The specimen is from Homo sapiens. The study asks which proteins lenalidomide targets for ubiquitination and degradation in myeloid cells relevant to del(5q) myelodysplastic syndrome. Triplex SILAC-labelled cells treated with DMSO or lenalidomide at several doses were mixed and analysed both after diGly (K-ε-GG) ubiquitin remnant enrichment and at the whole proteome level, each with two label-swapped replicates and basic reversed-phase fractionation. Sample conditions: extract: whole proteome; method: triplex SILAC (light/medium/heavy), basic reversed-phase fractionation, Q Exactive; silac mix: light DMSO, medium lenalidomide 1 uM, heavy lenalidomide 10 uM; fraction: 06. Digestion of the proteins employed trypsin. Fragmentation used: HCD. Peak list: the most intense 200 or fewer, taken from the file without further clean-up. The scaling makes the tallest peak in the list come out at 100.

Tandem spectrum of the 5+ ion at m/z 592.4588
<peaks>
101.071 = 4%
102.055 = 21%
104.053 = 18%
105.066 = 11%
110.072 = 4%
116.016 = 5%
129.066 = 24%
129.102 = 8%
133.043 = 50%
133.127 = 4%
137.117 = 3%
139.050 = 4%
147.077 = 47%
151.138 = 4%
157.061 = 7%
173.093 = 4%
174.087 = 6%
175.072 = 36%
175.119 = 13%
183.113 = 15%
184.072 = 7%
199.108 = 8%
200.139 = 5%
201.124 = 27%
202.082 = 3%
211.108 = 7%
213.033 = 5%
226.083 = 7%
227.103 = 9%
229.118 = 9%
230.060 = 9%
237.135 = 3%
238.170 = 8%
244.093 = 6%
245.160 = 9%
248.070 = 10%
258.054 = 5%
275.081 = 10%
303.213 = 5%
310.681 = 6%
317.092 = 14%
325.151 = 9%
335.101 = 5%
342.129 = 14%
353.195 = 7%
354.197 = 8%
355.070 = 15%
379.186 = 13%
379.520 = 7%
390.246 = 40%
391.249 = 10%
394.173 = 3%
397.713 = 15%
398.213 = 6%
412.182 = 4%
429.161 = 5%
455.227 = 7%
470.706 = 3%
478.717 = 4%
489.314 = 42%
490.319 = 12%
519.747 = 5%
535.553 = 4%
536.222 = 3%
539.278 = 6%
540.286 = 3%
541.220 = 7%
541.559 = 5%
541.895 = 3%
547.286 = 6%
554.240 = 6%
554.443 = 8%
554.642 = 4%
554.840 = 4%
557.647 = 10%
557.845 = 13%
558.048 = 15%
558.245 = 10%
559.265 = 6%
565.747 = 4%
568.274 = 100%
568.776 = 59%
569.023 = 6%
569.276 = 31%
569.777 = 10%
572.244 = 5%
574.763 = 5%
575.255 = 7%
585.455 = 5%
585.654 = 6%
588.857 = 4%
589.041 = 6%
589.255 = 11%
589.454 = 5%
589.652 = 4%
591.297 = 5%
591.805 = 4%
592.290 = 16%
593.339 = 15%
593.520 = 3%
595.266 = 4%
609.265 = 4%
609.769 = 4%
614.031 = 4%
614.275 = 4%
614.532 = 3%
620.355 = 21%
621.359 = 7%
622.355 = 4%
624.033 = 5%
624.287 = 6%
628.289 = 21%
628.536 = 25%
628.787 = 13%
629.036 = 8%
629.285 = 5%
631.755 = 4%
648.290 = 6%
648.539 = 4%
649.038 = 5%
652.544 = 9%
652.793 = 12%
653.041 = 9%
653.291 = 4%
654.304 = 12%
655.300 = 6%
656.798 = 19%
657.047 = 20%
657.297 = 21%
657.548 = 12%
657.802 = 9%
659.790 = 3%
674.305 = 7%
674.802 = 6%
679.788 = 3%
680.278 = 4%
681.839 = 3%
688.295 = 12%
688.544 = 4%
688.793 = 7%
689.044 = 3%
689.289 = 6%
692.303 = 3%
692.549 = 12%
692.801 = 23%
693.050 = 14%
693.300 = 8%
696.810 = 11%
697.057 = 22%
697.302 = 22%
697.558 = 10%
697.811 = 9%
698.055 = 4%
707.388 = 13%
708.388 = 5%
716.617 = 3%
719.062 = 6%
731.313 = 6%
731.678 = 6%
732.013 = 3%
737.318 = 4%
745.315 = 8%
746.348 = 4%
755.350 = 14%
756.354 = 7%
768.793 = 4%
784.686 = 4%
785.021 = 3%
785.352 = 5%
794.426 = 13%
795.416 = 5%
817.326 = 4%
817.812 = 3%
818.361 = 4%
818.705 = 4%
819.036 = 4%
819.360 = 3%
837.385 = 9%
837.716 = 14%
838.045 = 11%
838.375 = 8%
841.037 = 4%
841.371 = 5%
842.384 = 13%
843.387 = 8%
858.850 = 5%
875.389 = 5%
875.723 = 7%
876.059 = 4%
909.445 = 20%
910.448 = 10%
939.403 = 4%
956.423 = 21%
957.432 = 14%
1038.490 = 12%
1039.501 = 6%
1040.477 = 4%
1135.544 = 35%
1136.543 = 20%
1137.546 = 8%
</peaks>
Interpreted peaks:
568.274 → y10 2+
568.776 → y10 2+ isotope
133.043 → C(cam) immonium
147.077 → a2
489.314 → y4
390.246 → y3
175.072 → b2
1135.544 → y10
569.276 → y10 2+ 2nd isotope
102.055 → E immonium
620.355 → y5
1136.543 → y10 isotope
909.445 → y8
104.053 → M immonium
558.048 → y24 5+ 2nd isotope
397.713 → y7 2+
317.092 → b3-H2O
837.716 → y22 3+ isotope
342.129 → int(PED)
557.845 → y24 5+ isotope
707.388 → y6
379.186 → y10 3+
175.119 → y1
794.426 → y7
490.319 → y4 isotope
1038.490 → y9
838.045 → y22 3+ 2nd isotope
557.647 → y24 5+
391.249 → y3 isotope
910.448 → y8 isotope
569.777 → y10 2+ 3rd isotope
558.245 → y24 5+ 3rd isotope
837.385 → y22 3+
245.160 → y4 2+
838.375 → y22 3+ 3rd isotope
354.197 → y6 2+
1137.546 → y10 2nd isotope
621.359 → y5 isotope
157.061 → b2-H2O
455.227 → y8 2+
875.723 → y23 3+ isotope
379.520 → y10 3+ isotope
310.681 → y5 2+
1039.501 → y9 isotope
398.213 → y7 2+ isotope
559.265 → y10-H2O 2+
519.747 → y9 2+
708.388 → y6 isotope
429.161 → int(PEDS)
785.352 → y20 3+ 2nd isotope
875.389 → y23 3+
303.213 → y2
335.101 → b3
588.857 → prec-H2O 5+
876.059 → y23 3+ 2nd isotope
784.686 → y20 3+
681.839 → y12 2+
785.021 → y20 3+ isotope
Peptide: SSC[Carbamidomethyl]NGTC[Carbamidomethyl]GDREDKENIPEDSSMVSKR (near certain, 99%)
Chemical formula: C113H188N38O49S3 | Monoisotopic mass: 2957.2549 Da | Share of listed intensity explained: 46% | Bond coverage: 15 of 25 | From protein: Serine/threonine-protein kinase 17B (STK17B, O94768) | Taxon: Homo sapiens | Measured neutral mass: 2957.258 Da